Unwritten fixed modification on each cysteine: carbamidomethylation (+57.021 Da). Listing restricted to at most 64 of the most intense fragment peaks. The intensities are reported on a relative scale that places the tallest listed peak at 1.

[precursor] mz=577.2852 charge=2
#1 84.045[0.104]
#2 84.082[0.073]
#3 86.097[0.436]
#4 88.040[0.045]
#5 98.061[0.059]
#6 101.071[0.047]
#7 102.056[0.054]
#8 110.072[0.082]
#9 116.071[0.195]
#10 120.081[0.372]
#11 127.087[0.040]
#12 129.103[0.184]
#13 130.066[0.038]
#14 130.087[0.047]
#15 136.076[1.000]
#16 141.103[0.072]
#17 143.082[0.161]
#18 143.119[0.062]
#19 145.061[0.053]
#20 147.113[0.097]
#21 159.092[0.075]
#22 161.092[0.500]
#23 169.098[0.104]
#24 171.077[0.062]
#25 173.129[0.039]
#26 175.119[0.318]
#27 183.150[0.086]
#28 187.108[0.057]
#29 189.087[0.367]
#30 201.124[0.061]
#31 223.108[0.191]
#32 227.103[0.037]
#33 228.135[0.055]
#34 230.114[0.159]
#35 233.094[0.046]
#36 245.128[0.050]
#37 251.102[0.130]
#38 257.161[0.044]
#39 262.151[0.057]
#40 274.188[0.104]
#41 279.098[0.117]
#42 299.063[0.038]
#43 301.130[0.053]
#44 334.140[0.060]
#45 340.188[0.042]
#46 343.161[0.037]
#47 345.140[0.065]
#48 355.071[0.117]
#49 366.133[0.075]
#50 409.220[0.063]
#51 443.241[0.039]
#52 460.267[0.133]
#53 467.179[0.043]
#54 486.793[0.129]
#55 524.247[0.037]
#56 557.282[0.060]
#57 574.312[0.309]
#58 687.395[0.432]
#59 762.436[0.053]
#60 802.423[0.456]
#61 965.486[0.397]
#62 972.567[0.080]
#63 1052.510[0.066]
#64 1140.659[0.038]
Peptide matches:
- TSYDINWVR	very strong, 99%
Chemical formula: C52H76N14O16
Theoretical neutral mass: 1152.5564 Da
Error: -0.5 ppm
Bonds covered: 8 of 8
From protein: Immunoglobulin heavy variable 1-8 (IGHV1-8, P0DP01)
Protein positions: 49-57
Taxon: Homo sapiens
Residues whose order the peaks leave open: none
Fragment ions:
86.10  immonium L/I
88.04  immonium D
136.08  immonium Y
159.09  immonium W
161.09  a2
171.08  b2-H2O
175.12  y1
189.09  b2
223.11  int. SY-CO
228.14  int. IN
233.09  int. SY-H2O
251.10  int. SY
257.16  y2-NH3
274.19  y2
279.10  int. YD
301.13  int. NW
334.14  b3-H2O
343.16  int. DIN
366.13  int. SYD
443.24  y3-NH3
460.27  y3
467.18  b4
557.28  y4-NH3
574.31  y4
687.40  y5
802.42  y6
965.49  y7
1052.51  y8

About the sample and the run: enzyme=trypsin. MS2 spectra: HCD, acquired on Q Exactive HF.